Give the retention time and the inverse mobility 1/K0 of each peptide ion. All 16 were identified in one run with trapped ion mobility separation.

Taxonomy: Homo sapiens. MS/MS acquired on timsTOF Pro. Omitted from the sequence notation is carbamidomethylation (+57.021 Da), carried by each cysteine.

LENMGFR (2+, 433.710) RT 34.6 min; 1/K0 = 0.765
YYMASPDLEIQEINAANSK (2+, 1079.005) RT 69.9 min; 1/K0 = 1.244
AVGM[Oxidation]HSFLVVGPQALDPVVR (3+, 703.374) RT 73.8 min; 1/K0 = 0.888
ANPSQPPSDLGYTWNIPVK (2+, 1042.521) RT 71.7 min; 1/K0 = 1.178
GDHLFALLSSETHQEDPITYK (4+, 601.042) RT 68.6 min; 1/K0 = 0.873
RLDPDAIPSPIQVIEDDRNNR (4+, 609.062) RT 70.1 min; 1/K0 = 0.902
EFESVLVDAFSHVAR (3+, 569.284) RT 84.9 min; 1/K0 = 0.887
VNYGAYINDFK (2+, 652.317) RT 59.4 min; 1/K0 = 0.985
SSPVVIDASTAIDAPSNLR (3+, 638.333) RT 66.9 min; 1/K0 = 0.912
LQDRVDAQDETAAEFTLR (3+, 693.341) RT 53.0 min; 1/K0 = 0.885
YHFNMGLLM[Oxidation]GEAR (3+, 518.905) RT 58.4 min; 1/K0 = 0.783
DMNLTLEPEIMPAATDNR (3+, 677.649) RT 79.7 min; 1/K0 = 0.935
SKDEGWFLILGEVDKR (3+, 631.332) RT 75.8 min; 1/K0 = 0.918
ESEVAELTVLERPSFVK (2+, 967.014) RT 70.1 min; 1/K0 = 1.202
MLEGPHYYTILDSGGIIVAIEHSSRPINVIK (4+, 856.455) RT 90.2 min; 1/K0 = 1.086
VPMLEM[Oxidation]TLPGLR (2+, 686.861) RT 70.6 min; 1/K0 = 0.982